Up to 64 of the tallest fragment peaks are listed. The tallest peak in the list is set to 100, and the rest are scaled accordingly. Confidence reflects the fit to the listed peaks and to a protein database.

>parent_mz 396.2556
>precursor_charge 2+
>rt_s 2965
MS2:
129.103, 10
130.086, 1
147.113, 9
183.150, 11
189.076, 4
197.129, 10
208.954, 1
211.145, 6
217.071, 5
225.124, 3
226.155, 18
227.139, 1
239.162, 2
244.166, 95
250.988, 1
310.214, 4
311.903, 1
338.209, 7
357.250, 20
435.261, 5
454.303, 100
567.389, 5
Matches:
1. (pyro)-QLLPLPK (0.95)
Modified residues: cyclisation to pyroglutamate on the N-terminus | Molecular formula: C39H66N8O9 | Precursor mass error: +1.7 ppm | Share of listed intensity explained: 95% | Measured neutral mass: 790.497 Da | Residues the ladder does not order: Q1-L2
Peak annotations:
147.11  y1 +K
244.17  y2 +P
357.25  y3 +L
454.30  y4 +P
567.39  y5 +L
225.12  b2 +(pyro)-QL
338.21  b3 +L
435.26  b4 +P
129.10  y1-H2O
130.09  y1-NH3
226.16  y2-H2O
227.14  y2-NH3
197.13  a2
310.21  a3
183.15  int(LP-CO)
211.15  int(LP)

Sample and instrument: The sample was sourced from Homo sapiens. The digest was prepared with trypsin. Peptide fragmentation: HCD.